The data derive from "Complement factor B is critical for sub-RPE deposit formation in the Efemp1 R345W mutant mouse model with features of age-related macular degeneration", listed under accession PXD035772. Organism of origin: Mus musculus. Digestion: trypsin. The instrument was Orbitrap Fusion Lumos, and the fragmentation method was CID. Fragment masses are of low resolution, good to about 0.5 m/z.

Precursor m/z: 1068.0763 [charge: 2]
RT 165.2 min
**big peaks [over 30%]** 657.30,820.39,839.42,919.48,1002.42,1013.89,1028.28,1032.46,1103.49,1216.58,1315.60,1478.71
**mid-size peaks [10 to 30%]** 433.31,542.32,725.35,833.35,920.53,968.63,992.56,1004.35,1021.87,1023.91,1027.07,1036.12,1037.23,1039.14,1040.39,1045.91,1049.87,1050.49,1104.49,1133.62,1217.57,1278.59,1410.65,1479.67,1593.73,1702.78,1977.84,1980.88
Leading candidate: (+229.16)-LAQDYVLTYNYEGK(+229.16)
Estimated confidence: almost certain
PTMs: a TMT 6/10/11-plex tag on the N-terminus and a TMT 6/10/11-plex tag on K14
Theoretical neutral mass: 2134.1352 Da
Mass error: +1.3 ppm
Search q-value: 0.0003
From protein: Desmocollin-2 (Dsc2, P55292)
Labelled peaks: y2 433.31, b3 542.32, b4 657.30, y4 725.35, b5 820.39, y5 839.42, b6 919.48, b6 iso1 920.53, y6 1002.42, b7 1032.46, y7 1103.49, y7 iso1 1104.49, b8 1133.62, y8 1216.58, y8 iso1 1217.57, b9-H2O 1278.59, y9 1315.60, b10 1410.65, y10 1478.71, y10 iso1 1479.67, y11 1593.73, b12 1702.78